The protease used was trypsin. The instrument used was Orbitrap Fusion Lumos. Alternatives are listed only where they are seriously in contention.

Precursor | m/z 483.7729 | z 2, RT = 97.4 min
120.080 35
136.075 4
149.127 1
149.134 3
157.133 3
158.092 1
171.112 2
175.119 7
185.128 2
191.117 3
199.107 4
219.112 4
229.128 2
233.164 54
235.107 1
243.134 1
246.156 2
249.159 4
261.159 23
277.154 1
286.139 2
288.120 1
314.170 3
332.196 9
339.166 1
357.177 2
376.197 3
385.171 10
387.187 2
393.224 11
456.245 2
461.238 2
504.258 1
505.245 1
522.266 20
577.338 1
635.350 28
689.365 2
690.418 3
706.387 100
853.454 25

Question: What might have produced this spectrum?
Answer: LFALEFAR - firm

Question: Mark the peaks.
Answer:
706.387	y6
233.164	a2
120.080	F immonium
635.350	y5
853.454	y7
261.159	b2
522.266	y4
393.224	y3
332.196	b3
175.119	y1
219.112	internal FA
191.117	internal FA-28
157.133	internal AL-28
376.197	y3-17
314.170	internal ALE
185.128	internal AL
246.156	y2
229.128	y2-17
461.238	internal FALE
689.365	y6-17
243.134	internal LE
504.258	y4-18
158.092	y1-17